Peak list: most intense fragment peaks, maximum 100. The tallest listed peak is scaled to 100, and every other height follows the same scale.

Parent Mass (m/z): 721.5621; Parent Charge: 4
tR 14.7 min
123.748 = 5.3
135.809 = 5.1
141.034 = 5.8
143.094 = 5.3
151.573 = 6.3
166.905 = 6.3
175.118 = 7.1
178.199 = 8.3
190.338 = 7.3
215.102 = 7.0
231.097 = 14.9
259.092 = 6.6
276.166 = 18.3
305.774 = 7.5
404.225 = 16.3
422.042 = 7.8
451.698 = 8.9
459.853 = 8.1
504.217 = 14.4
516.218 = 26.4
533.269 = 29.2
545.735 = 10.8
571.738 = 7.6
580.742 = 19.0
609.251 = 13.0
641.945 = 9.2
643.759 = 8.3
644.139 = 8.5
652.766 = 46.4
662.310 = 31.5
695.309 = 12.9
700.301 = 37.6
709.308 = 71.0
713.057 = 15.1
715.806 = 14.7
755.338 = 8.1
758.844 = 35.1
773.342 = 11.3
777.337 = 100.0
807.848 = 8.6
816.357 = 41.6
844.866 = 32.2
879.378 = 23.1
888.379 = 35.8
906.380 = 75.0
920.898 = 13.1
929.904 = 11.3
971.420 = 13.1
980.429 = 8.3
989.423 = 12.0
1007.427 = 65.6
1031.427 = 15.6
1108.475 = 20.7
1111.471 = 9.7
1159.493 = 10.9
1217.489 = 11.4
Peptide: KREDDEEEEGSIVN[Deamidated]GSTTEDEEQTR
Certainty: 98%
Chemical formula: C112H179N33O56
Explained intensity: 84%
Cleavages seen: 19 of 24
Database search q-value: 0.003
Residues whose order the peaks leave open: K1-E6
What each peak is:
175.118 y1
215.102 int(VN[Deamidated])
231.097 int(TE)
259.092 int(EE)
276.166 y2
404.225 y3
451.698 b7²⁺
504.217 y8²⁺
516.218 b8²⁺
533.269 y4
545.735 y9-H2O²⁺
571.738 b9-H2O²⁺
580.742 b9²⁺
609.251 b10²⁺
643.759 b11-H2O²⁺
652.766 b11²⁺
662.310 y5
700.301 b12-H2O²⁺
709.308 b12²⁺
755.338 b6-H2O
758.844 b13²⁺
773.342 b6
777.337 y6
807.848 b14-NH3²⁺
816.357 b14²⁺
844.866 b15²⁺
879.378 b16-H2O²⁺
888.379 b16²⁺
906.380 y7
929.904 b17-H2O²⁺
980.429 b18-H2O²⁺
989.423 b18²⁺
1007.427 y8
1031.427 b8
1108.475 y9
1111.471 b20²⁺
1217.489 b10

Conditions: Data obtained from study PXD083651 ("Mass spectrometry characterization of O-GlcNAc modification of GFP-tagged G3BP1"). The study's record names Homo sapiens and Rattus norvegicus. The study asks whether O-GlcNAcylation regulates stress granule formation in cardiomyocytes through the stress granule scaffold G3BP1. EGFP-tagged human G3BP1 was expressed in rat H9c2 cardiac cells, affinity purified, and the gel band was analysed by LC-MS/MS to map O-GlcNAc sites. Recorded for this sample: strain: H9c2; material: cardiomyoblast cells, GFP-Trap eluate gel band; genotype: overexpression of human EGFP-G3BP1 (adenovirus); dose: MOI 50; time: 24 h after transduction; medium: DMEM with 10% fetal bovine serum; extract: GFP-Trap pull-down, in-gel trypsin digest; fraction: gel bands a-b (~79 kDa doublet). Proteins were subjected to digestion with trypsin. Spectra from Orbitrap Fusion Lumos, fragmentation method HCD.